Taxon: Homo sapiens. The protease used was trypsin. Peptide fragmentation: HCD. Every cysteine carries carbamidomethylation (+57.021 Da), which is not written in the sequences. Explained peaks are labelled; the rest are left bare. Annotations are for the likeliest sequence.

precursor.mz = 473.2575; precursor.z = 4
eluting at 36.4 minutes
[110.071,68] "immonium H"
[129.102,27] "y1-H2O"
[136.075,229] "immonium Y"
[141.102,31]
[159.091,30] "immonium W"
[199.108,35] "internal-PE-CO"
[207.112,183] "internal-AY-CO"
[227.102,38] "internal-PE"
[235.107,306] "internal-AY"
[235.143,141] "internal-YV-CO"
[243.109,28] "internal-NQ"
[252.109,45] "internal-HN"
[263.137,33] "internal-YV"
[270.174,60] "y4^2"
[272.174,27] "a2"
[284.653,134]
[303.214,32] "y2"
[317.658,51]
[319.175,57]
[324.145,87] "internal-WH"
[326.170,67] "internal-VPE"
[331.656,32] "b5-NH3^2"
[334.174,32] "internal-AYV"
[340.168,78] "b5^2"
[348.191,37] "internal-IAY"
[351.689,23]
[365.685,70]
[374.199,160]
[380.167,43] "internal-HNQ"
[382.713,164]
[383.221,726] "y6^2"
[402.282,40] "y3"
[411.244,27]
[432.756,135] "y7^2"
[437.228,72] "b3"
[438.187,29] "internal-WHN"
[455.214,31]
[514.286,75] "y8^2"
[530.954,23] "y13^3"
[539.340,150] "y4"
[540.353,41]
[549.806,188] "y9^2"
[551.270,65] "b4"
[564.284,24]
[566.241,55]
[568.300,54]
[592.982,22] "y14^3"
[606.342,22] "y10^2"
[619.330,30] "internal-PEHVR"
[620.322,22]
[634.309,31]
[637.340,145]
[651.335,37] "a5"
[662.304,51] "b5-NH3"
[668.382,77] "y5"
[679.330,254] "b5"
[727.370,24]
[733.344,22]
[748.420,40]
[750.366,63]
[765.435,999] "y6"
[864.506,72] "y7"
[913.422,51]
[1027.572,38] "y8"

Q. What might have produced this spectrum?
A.
* LWHNQIAYVPEHVRK | 99%

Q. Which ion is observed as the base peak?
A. That's y6 at m/z 765.435, in other words the last 6 residues (PEHVRK), charge 1+.

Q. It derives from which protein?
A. Volume-regulated anion channel subunit LRRC8E (LRRC8E, Q6NSJ5), residues 637 to 651.

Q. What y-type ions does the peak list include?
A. y2, y3, y4, y5, y6, y7, y8, y9, y10, y13 and y14.